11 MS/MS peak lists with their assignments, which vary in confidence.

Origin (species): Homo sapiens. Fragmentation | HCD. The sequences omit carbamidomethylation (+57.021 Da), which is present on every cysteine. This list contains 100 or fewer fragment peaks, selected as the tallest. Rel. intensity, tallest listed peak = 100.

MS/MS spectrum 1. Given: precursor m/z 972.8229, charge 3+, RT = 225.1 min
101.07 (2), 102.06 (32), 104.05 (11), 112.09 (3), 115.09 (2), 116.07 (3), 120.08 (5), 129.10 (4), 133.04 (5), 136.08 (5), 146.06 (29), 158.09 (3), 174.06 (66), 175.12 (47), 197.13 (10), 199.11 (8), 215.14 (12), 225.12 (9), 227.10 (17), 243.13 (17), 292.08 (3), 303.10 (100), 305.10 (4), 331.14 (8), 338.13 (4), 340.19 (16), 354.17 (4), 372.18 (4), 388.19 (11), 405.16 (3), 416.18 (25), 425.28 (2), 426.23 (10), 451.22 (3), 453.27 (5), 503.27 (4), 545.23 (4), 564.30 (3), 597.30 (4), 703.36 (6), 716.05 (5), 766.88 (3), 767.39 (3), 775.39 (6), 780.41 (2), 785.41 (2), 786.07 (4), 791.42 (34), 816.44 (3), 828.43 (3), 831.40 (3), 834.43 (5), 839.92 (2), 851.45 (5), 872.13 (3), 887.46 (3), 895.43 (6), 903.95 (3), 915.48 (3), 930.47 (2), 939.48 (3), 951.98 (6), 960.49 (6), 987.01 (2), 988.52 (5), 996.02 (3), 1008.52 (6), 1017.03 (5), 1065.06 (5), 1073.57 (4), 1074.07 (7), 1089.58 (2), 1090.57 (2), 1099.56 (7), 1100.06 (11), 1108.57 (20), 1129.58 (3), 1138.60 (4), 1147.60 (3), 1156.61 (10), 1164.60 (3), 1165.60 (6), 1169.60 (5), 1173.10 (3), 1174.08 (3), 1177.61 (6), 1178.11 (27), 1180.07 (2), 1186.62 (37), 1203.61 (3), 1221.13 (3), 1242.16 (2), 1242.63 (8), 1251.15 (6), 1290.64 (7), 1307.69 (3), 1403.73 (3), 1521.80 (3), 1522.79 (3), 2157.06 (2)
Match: [Acetyl]-MELEPELLLQEARENVEAAQSYRR
How sure: almost certain
Formula: C124H202N36O43S
Calculated monoisotopic mass: 2915.4447 Da
Mass error: +0.7 ppm
Share of listed intensity explained: 71%
Bond coverage: 14 of 23
Species: Homo sapiens
Order not fixed by the main ion series: P5-E6, A12-E14, N15-E17, A19-R23
Peak identities: 175.12 y1+ +R, 780.41 y6+, 851.45 y7+ +A, 426.23 y7++, 597.30 y10++ +NVE, 775.39 y13++ +ARE, 839.92 y14++ +E, 903.95 y15++ +Q, 960.49 y16++ +L, 1017.03 y17++ +L, 1073.57 y18++ +L, 1186.62 y20++ +PE, 1251.15 y21++ +E, 1307.69 y22++ +L, 872.13 y22+++, 174.06 b1+ +[Acetyl]-M, 303.10 b2+ +E, 416.18 b3+ +L, 545.23 b4+ +E, 158.09 y1-NH3+, 834.43 y7-NH3+, 766.88 y13-NH3++, 831.40 y14-NH3++, 895.43 y15-NH3++, 951.98 y16-NH3++, 1008.52 y17-NH3++, 1065.06 y18-NH3++, 1129.58 y19-NH3++, 1177.61 y20-H2O++, 1178.11 y20-NH3++, 1242.63 y21-NH3++, 146.06 a1+, 388.19 a3+, 199.11 internal-EP-CO, 215.14 internal-EL-CO, 225.12 internal-EL-H2O, 227.10 internal-EP, 243.13 internal-EL, 340.19 internal-LEP, 354.17 internal-ELE-H2O, 372.18 internal-ELE, 453.27 internal-PELL, 101.07 Imm-Q, 102.06 Imm-E, 104.05 Imm-M, 112.09 Imm-R-NH3, 136.08 Imm-Y, 1074.07 y18++ iso1

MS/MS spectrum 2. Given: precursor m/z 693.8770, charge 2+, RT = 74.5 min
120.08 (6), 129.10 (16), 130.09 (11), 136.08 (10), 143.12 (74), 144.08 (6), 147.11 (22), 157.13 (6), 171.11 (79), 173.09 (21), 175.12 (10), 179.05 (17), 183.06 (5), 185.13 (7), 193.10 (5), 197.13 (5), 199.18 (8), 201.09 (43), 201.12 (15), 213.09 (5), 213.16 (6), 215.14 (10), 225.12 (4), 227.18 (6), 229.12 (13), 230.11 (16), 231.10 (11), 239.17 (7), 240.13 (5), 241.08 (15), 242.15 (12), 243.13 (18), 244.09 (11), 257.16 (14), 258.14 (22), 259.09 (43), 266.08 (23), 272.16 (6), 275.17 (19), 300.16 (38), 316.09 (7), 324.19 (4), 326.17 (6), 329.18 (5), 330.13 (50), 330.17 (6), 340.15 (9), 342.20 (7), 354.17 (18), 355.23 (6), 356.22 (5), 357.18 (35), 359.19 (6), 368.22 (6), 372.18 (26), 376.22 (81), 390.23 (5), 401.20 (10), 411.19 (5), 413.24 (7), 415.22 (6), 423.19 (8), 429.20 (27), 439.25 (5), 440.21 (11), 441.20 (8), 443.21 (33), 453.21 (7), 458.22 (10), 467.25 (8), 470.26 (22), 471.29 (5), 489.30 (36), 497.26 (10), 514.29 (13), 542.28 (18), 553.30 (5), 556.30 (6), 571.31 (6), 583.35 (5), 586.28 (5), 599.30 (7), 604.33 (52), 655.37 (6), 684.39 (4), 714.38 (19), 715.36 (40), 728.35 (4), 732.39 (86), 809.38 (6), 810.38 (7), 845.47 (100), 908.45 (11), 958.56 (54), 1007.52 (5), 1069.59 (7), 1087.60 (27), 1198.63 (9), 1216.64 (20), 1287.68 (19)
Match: VAEELIQDITQK
How sure: almost certain
Formula: C60H103N15O22
Calculated monoisotopic mass: 1385.7402 Da
Mass error: -0.5 ppm
Share of listed intensity explained: 82%
Bond coverage: 11 of 11
Species: Homo sapiens
Order not fixed by the main ion series: none
Peak identities: 147.11 y1+ +K, 275.17 y2+ +Q, 376.22 y3+ +T, 489.30 y4+ +I, 604.33 y5+ +D, 732.39 y6+ +Q, 845.47 y7+ +I, 958.56 y8+ +L, 1087.60 y9+ +E, 1216.64 y10+ +E, 1287.68 y11+ +A, 171.11 b2+ +VA, 300.16 b3+ +E, 429.20 b4+ +E, 542.28 b5+ +L, 655.37 b6+ +I, 129.10 y1-H2O+, 130.09 y1-NH3+, 257.16 y2-H2O+, 258.14 y2-NH3+, 359.19 y3-NH3+, 471.29 y4-H2O+, 714.38 y6-H2O+, 715.36 y6-NH3+, 1069.59 y9-H2O+, 1198.63 y10-H2O+, 411.19 b4-H2O+, 143.12 a2+, 272.16 a3+, 401.20 a4+, 514.29 a5+, 173.09 internal-AE-CO, 197.13 internal-IT-H2O, 199.18 internal-LI-CO, 201.09 internal-AE, 201.12 internal-DI-CO, 215.14 internal-IT, 225.12 internal-EL-H2O, 227.18 internal-LI, 229.12 internal-DI, 230.11 internal-TQ, 231.10 internal-EE-CO, 241.08 internal-EE-H2O, 242.15 internal-IQ, 243.13 internal-EL, 244.09 internal-QD, 259.09 internal-EE, 330.13 internal-AEE, 330.17 internal-DIT, 354.17 internal-EEL-H2O, 355.23 internal-LIQ, 356.22 internal-ELI, 357.18 internal-IQD, 372.18 internal-EEL, 443.21 internal-AEEL, 458.22 internal-QDIT, 470.26 internal-LIQD

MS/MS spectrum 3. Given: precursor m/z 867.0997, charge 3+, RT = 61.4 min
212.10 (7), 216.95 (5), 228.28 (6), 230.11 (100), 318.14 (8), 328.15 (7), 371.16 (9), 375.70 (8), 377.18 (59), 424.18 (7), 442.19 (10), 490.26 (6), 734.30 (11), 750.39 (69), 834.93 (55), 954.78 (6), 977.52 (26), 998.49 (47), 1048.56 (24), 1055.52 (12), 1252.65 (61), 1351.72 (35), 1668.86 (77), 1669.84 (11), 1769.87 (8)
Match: TQFINPETPGYVGFANLPNQVHR
How sure: highly likely
Formula: C118H175N33O34
Calculated monoisotopic mass: 2598.2979 Da
Mass error: -7.9 ppm
Share of listed intensity explained: 92%
Bond coverage: 11 of 22
Species: Homo sapiens
Order not fixed by the main ion series: T1-Q2, P6-E7, P9-Y11, G13-F14, N16-L17, P18-R23
Peak identities: 750.39 y6+, 375.70 y6++, 977.52 y8+ +NL, 1048.56 y9+ +A, 1252.65 y11+ +GF, 1351.72 y12+ +V, 1668.86 y15+ +PGY, 834.93 y15++, 1769.87 y16+ +T, 998.49 y18++ +PE, 1055.52 y19++ +N, 230.11 b2+ +TQ, 377.18 b3+ +F, 490.26 b4+ +I, 212.10 b2-H2O+, 318.14 internal-PGY, 328.15 internal-PET, 442.19 internal-NPET

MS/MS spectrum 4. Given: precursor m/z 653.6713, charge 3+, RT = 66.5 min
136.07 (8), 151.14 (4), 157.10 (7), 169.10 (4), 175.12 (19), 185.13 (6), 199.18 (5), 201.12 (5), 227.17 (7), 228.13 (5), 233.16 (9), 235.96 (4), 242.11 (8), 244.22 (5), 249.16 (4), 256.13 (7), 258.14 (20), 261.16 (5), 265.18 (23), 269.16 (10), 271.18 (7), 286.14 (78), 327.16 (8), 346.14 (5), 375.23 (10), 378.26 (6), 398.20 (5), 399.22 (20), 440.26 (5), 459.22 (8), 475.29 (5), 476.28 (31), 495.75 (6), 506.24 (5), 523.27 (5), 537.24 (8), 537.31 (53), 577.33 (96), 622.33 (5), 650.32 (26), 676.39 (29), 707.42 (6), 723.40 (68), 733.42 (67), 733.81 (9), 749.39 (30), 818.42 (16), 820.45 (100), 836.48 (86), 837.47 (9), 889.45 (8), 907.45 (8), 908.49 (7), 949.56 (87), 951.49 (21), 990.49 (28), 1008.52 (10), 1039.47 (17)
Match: GDLNHLVSATMSGVTTSLR
How sure: almost certain
Formula: C81H139N25O29S
Calculated monoisotopic mass: 1957.9891 Da
Mass error: +1.5 ppm
Share of listed intensity explained: 55%
Bond coverage: 13 of 18
Order not fixed by the main ion series: G1-L3, N4-H5, S8-A9, S17-L18
Peak identities: 175.12 y1+ +R, 375.23 y3+ +SL, 476.28 y4+ +T, 577.33 y5+ +T, 676.39 y6+ +V, 733.42 y7+ +G, 820.45 y8+ +S, 951.49 y9+ +M, 286.14 b3+ +GDL, 537.24 b5+ +NH, 650.32 b6+ +L, 749.39 b7+ +V, 907.45 b9+ +SA, 1008.52 b10+ +T, 271.18 y2-NH3+, 818.42 b8-H2O+, 889.45 b9-H2O+, 990.49 b10-H2O+, 495.75 b10-H2O++, 258.14 a3+, 622.33 a6+, 157.10 internal-GV, 201.12 internal-VT, 228.13 internal-LN

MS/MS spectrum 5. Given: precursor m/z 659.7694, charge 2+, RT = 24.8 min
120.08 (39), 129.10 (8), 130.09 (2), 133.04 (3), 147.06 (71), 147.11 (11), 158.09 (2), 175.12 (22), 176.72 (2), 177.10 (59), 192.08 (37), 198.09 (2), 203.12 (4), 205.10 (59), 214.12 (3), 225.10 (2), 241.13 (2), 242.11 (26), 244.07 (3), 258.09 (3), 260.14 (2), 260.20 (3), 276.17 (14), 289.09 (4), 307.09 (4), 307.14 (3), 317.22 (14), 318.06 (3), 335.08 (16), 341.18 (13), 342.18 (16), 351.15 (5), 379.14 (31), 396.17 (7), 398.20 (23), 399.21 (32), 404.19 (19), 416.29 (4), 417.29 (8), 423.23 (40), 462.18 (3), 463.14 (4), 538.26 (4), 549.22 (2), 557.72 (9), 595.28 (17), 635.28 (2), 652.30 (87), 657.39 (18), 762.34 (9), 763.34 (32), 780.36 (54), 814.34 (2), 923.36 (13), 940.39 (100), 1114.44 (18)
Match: [Carbamyl]-GFMCQGGDFTR
How sure: almost certain
Formula: C54H79N17O18S2
Calculated monoisotopic mass: 1317.5230 Da
Mass error: +0.9 ppm
Share of listed intensity explained: 47%
Bond coverage: 8 of 10
Order not fixed by the main ion series: G1-M3
Peak identities: 175.12 y1+ +R, 276.17 y2+ +T, 423.23 y3+ +F, 538.26 y4+ +D, 595.28 y5+ +G, 652.30 y6+ +G, 780.36 y7+ +Q, 940.39 y8+ +C, 379.14 b3+ +[Carbamyl]-GFM, 158.09 y1-NH3+, 635.28 y6-NH3+, 763.34 y7-NH3+, 923.36 y8-NH3+, 462.18 y8-NH3++, 351.15 a3+, 289.09 internal-CQ, 120.08 Imm-F, 133.04 Imm-C(cam)

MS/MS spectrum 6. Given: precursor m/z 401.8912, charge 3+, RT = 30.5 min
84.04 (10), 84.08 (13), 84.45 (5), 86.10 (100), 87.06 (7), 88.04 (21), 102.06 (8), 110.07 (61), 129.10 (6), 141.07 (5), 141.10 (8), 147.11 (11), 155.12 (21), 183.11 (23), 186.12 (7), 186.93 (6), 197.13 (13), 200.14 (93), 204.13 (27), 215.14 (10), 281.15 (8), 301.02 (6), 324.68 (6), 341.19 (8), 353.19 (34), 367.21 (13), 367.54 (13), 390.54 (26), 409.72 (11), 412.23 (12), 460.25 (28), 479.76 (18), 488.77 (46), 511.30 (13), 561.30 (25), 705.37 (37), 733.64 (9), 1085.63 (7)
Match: NIGTIGHVAHGK
How sure: almost certain
Formula: C52H86N18O15
Calculated monoisotopic mass: 1202.6520 Da
Mass error: -0.2 ppm
Share of listed intensity explained: 71%
Bond coverage: 9 of 11
Order not fixed by the main ion series: N1-I2, T4-I5
Peak identities: 147.11 y1+ +K, 204.13 y2+ +G, 341.19 y3+ +H, 412.23 y4+ +A, 511.30 y5+ +V, 324.68 y6++ +H, 705.37 y7+ +G, 353.19 y7++, 460.25 y9++ +TI, 488.77 y10++ +G, 129.10 y1-H2O+, 186.12 y2-H2O+, 479.76 y10-H2O++, 87.06 a1+, 200.14 a2+, 197.13 internal-TI-H2O, 215.14 internal-TI, 84.08 Imm-K-NH3, 86.10 Imm-L/I, 110.07 Imm-H

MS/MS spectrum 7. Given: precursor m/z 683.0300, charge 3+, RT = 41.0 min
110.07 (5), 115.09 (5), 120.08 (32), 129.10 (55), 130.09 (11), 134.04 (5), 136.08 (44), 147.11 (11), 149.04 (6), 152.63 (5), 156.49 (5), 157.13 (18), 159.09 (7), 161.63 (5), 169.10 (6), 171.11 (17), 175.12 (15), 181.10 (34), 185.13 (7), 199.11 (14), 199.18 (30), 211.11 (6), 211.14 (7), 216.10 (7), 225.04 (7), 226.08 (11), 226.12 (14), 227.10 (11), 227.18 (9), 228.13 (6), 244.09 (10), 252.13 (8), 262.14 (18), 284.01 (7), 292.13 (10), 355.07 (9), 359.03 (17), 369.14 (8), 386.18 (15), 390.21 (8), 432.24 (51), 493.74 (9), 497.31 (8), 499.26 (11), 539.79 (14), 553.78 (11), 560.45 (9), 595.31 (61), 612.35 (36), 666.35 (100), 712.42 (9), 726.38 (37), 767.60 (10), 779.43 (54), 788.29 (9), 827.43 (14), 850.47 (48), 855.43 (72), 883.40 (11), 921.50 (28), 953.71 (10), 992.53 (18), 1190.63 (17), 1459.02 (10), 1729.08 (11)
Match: VMRIIN[Deamidated]EPTAAAIAYGLDK
How sure: more likely than not
Other possibilities: VMRIINEPTAAAIAYGLDK via the M+1 peak (less likely)
The 1 Da shift has two readings: isotope or deamidation.
Species: Homo sapiens
Peak identities, taking the likeliest candidate: 147.11 y1+ +K, 262.14 y2+ +D, 432.24 y4+ +GL, 595.31 y5+ +Y, 666.35 y6+ +A, 779.43 y7+ +I, 850.47 y8+ +A, 921.50 y9+ +A, 992.53 y10+ +A, 1190.63 y12+ +PT, 129.10 y1-H2O+, 130.09 y1-NH3+, 292.13 internal-AYG, 136.08 Imm-Y

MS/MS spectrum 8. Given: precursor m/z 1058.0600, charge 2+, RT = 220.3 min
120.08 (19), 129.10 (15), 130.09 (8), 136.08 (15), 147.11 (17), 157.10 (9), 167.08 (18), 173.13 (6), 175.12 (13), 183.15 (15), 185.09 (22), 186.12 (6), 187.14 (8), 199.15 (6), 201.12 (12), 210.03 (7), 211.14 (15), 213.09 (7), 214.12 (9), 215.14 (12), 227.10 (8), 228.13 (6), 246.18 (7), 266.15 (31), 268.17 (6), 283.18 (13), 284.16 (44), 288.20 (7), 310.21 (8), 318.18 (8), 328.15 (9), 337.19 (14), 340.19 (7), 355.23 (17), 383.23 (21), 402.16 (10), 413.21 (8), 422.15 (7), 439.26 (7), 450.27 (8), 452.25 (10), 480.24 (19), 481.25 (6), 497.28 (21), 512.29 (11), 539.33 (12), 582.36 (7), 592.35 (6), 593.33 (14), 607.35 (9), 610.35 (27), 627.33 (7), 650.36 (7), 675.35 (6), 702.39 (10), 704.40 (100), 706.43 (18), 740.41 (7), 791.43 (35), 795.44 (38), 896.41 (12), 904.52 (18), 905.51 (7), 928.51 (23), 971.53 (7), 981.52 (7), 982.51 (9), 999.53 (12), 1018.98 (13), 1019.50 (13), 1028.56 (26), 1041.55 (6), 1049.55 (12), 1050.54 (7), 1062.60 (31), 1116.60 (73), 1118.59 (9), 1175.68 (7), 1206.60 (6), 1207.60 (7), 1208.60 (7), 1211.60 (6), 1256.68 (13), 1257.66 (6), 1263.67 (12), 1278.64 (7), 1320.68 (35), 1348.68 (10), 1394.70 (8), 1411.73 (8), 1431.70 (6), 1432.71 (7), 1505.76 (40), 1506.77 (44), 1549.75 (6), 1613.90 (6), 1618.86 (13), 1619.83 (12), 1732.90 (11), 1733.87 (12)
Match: PSVVNLGQGFPDISPPTYVK
How sure: almost certain
Formula: C98H151N23O29
Calculated monoisotopic mass: 2114.1048 Da
Mass error: +0.3 ppm
Share of listed intensity explained: 64%
Bond coverage: 14 of 19
Species: Homo sapiens
Order not fixed by the main ion series: P1-S2, G7-Q8, P11-D12, P16-Y18
Peak identities: 147.11 y1+ +K, 246.18 y2+ +V, 607.35 y5+ +PTY, 704.40 y6+ +P, 791.43 y7+ +S, 904.52 y8+ +I, 1116.60 y10+ +PD, 1263.67 y11+ +F, 1320.68 y12+ +G, 1505.76 y14+ +GQ, 1618.86 y15+ +L, 1732.90 y16+ +N, 185.09 b2+ +PS, 284.16 b3+ +V, 383.23 b4+ +V, 497.28 b5+ +N, 610.35 b6+ +L, 795.44 b8+ +GQ, 999.53 b10+ +GF, 1211.60 b12+ +PD, 1411.73 b14+ +IS, 129.10 y1-H2O+, 130.09 y1-NH3+, 1431.70 y13-NH3+, 167.08 b2-H2O+, 266.15 b3-H2O+, 480.24 b5-NH3+, 592.35 b6-H2O+, 593.33 b6-NH3+, 650.36 b7-NH3+, 981.52 b10-H2O+, 982.51 b10-NH3+, 1394.70 b14-NH3+, 157.10 a2+, 355.23 a4+, 582.36 a6+, 971.53 a10+, 1049.55 p-NH3++, 173.13 internal-IS-CO, 186.12 internal-VN-CO, 199.15 internal-VV, 201.12 internal-IS, 213.09 internal-PD, 214.12 internal-VN, 228.13 internal-NL, 413.21 internal-PDIS, 120.08 Imm-F, 136.08 Imm-Y, 1432.71 y13-NH3+ iso1, 1506.77 y14+ iso1

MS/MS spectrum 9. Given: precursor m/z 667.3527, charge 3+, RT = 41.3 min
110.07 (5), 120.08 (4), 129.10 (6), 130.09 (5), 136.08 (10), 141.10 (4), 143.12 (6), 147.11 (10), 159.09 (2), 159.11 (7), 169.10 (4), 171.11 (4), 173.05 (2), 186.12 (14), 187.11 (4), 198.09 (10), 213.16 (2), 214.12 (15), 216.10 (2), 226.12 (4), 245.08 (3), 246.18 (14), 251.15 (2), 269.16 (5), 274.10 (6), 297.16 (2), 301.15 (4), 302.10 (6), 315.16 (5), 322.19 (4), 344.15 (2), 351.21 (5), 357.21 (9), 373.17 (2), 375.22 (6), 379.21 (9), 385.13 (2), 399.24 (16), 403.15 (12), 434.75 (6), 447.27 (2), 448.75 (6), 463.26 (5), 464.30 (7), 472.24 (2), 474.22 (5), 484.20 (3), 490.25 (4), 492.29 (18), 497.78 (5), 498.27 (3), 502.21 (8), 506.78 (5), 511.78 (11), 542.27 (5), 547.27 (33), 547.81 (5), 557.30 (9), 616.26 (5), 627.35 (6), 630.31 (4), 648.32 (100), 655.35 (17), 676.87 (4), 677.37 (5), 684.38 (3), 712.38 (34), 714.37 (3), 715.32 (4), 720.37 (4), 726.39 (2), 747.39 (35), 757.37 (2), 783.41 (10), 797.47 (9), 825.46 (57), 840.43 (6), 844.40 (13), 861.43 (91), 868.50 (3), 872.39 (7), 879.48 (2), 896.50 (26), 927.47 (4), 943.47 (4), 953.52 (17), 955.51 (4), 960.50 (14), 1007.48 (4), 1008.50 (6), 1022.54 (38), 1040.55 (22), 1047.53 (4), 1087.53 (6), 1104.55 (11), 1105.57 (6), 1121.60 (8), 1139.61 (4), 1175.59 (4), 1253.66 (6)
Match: GLAHLYGIAGSVNVTGDEVK
How sure: almost certain
Formula: C88H142N24O29
Calculated monoisotopic mass: 1999.0375 Da
Mass error: -0.6 ppm
Share of listed intensity explained: 83%
Bond coverage: 17 of 19
Species: Homo sapiens
Order not fixed by the main ion series: G1-L2, A3-H4
Peak identities: 147.11 y1+ +K, 246.18 y2+ +V, 375.22 y3+ +E, 490.25 y4+ +D, 547.27 y5+ +G, 648.32 y6+ +T, 747.39 y7+ +V, 861.43 y8+ +N, 960.50 y9+ +V, 1047.53 y10+ +S, 1104.55 y11+ +G, 1175.59 y12+ +A, 171.11 b2+ +GL, 379.21 b4+ +AH, 492.29 b5+ +L, 655.35 b6+ +Y, 712.38 b7+ +G, 825.46 b8+ +I, 896.50 b9+ +A, 448.75 b9++, 953.52 b10+ +G, 1040.55 b11+ +S, 1139.61 b12+ +V, 1253.66 b13+ +N, 676.87 b14++ +V, 927.47 b19++, 129.10 y1-H2O+, 130.09 y1-NH3+, 357.21 y3-H2O+, 472.24 y4-H2O+, 630.31 y6-H2O+, 844.40 y8-NH3+, 943.47 y9-NH3+, 1087.53 y11-NH3+, 1022.54 b11-H2O+, 511.78 b11-H2O++, 1121.60 b12-H2O+, 143.12 a2+, 351.21 a4+, 464.30 a5+, 684.38 a7+, 797.47 a8+, 868.50 a9+, 159.11 internal-SV-CO, 169.10 internal-SV-H2O, 173.05 internal-GD, 186.12 internal-VN-CO, 187.11 internal-SV, 198.09 internal-AGS-H2O, 214.12 internal-VN, 216.10 internal-AGS, 245.08 internal-DE, 251.15 internal-HL, 274.10 internal-TGD, 297.16 internal-NVT-H2O, 301.15 internal-SVN, 302.10 internal-GDE, 315.16 internal-NVT, 322.19 internal-LAH, 344.15 internal-DEV, 373.17 internal-VTGD, 403.15 internal-TGDE, 110.07 Imm-H, 136.08 Imm-Y, 677.37 b14++ iso1

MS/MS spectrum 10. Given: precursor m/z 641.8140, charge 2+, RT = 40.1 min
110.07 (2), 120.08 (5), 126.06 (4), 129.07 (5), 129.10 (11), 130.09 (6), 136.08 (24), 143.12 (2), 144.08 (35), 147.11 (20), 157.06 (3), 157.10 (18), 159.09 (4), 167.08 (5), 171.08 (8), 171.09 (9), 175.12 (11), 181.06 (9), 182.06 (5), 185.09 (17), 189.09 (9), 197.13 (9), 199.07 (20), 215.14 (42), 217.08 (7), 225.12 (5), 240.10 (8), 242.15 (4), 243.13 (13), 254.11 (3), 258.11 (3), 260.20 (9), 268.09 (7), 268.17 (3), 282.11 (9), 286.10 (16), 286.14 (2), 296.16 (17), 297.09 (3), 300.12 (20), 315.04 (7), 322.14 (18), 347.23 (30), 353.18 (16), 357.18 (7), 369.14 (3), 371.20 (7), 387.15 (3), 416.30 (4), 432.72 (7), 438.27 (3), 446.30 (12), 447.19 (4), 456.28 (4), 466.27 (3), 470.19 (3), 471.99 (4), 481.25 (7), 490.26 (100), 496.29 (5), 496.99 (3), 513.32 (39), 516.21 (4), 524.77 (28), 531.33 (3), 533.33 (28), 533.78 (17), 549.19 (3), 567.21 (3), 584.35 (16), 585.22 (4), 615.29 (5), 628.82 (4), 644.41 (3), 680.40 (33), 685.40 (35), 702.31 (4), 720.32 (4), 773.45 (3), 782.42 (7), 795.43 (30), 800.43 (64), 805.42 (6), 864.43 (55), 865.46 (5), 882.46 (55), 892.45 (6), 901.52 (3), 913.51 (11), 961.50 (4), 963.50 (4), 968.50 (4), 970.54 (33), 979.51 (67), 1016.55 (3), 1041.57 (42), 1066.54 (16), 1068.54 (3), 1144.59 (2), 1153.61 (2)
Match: ESSPSDFSVSLK
How sure: almost certain
Formula: C55H87N13O22
Calculated monoisotopic mass: 1281.6089 Da
Mass error: +3.6 ppm
Share of listed intensity explained: 43%
Bond coverage: 10 of 11
Species: Homo sapiens
Order not fixed by the main ion series: E1-S2
Peak identities: 147.11 y1+ +K, 260.20 y2+ +L, 347.23 y3+ +S, 446.30 y4+ +V, 533.33 y5+ +S, 680.40 y6+ +F, 795.43 y7+ +D, 882.46 y8+ +S, 979.51 y9+ +P, 490.26 y9++, 1066.54 y10+ +S, 533.78 y10++, 217.08 b2+ +ES, 129.10 y1-H2O+, 130.09 y1-NH3+, 961.50 y9-H2O+, 481.25 y9-H2O++, 524.77 y10-H2O++, 199.07 b2-H2O+, 286.10 b3-H2O+, 470.19 b5-H2O+, 585.22 b6-H2O+, 189.09 a2+, 282.11 internal-PSD-H2O, 300.12 internal-PSD, 387.15 internal-SPSD, 447.19 internal-PSDF, 120.08 Imm-F
Probable second peptide in the scan: EIAGLDTAPQIR, 2+, precursor 642.35. Ions: 175.12 y1+, 243.13 b2+, 371.20 b4+, 513.32 y4+, 584.35 y5+, 685.40 y6+, 800.43 y7+, 913.51 y8+, 970.54 y9+, 1041.57 y10+

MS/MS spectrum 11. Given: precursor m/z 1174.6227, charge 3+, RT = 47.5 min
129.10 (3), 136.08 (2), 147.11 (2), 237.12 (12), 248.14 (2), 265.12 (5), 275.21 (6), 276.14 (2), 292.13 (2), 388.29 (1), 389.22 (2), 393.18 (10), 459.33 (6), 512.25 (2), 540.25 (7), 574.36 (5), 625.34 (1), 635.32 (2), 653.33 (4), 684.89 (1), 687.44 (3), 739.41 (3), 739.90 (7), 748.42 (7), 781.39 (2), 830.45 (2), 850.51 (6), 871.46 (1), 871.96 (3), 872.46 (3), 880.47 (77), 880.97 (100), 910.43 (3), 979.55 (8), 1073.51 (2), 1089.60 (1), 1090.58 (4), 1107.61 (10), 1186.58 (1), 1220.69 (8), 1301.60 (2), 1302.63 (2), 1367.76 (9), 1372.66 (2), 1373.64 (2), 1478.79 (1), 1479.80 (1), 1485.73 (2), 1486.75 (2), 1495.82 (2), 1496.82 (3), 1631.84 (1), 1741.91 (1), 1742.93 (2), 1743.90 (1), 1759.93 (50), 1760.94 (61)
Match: [Acetyl]-DAYELKIANKLFGEKTYQFLQEYLDAIKK
How sure: highly likely
Formula: C165H253N37O48
Calculated monoisotopic mass: 3520.8494 Da
Mass error: -0.9 ppm
Share of listed intensity explained: 93%
Bond coverage: 13 of 28
Species: Homo sapiens
Order not fixed by the main ion series: D1-K15, T16-Y17
Peak identities: 147.11 y1+ +K, 275.21 y2+ +K, 388.29 y3+ +I, 459.33 y4+ +A, 574.36 y5+ +D, 687.44 y6+ +L, 850.51 y7+ +Y, 979.55 y8+ +E, 1107.61 y9+ +Q, 1220.69 y10+ +L, 1367.76 y11+ +F, 1495.82 y12+ +Q, 748.42 y12++, 1759.93 y14+ +TY, 880.47 y14++, 129.10 y1-H2O+, 1089.60 y9-H2O+, 1090.58 y9-NH3+, 1478.79 y12-NH3+, 739.41 y12-H2O++, 739.90 y12-NH3++, 1741.91 y14-H2O+, 871.46 y14-H2O++, 871.96 y14-NH3++, 237.12 internal-TY-CO, 248.14 internal-QF-CO, 265.12 internal-TY, 276.14 internal-QF, 292.13 internal-YQ, 389.22 internal-QFL, 393.18 internal-TYQ, 540.25 internal-TYQF, 136.08 Imm-Y, 872.46 y14-NH3++ iso1, 880.97 y14++ iso1, 1479.80 y12-NH3+ iso1, 1496.82 y12+ iso1, 1760.94 y14+ iso1